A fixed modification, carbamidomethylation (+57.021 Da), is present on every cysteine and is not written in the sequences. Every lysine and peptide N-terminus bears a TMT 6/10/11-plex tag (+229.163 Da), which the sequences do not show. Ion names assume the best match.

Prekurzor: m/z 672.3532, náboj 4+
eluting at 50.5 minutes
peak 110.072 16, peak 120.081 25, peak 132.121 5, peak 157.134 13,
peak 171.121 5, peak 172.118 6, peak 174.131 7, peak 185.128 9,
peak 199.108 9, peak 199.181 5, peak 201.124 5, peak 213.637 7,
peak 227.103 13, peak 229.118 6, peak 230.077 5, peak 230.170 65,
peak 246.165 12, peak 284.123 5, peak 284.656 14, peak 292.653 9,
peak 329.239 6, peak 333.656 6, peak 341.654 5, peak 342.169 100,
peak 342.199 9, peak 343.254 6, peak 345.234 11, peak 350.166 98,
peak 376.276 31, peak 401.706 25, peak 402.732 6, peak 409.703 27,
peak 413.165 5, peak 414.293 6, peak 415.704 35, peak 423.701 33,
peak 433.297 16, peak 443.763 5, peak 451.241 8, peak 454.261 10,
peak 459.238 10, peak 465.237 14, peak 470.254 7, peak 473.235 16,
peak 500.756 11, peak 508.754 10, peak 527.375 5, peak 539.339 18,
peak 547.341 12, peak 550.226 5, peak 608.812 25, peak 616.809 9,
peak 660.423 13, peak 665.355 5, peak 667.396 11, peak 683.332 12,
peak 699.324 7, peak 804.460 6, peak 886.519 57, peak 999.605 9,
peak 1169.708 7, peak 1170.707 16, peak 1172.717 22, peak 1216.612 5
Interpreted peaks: {"376.276": "y1", "539.339": "y2", "667.396": "y3", "804.460": "y4", "402.732": "y4^2", "1216.612": "y8", "608.812": "y8^2", "665.355": "y9^2", "470.254": "b2", "292.653": "b3^2", "699.324": "b4", "350.166": "b4^2", "423.701": "b5^2", "473.235": "b6^2", "508.754": "b7^2", "341.654": "b4-17^2", "284.123": "internal-PEG", "342.199": "internal-ILD", "413.165": "internal-PEGE", "550.226": "internal-PEGEH", "110.072": "immonium H", "120.081": "immonium F", "230.170": "whole tag"}
Top candidate: SH(+15.99)NDFVAILDLPEGEHQYK, low, 45%
Observed mass: 2685.384 Da

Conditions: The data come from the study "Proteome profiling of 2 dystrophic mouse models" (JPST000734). Species of origin: Mus musculus. Recorded for this sample: strain: C57BL/6 background; material: tibialis anterior muscle; health: mixed: healthy and Duchenne muscular dystrophy models; multiplexed genotypes: wild type, mdx, mdx52 (3 mice each); fraction: IEF fraction 67. The protease used was trypsin. MS2 spectra: HCD, acquired on Q Exactive.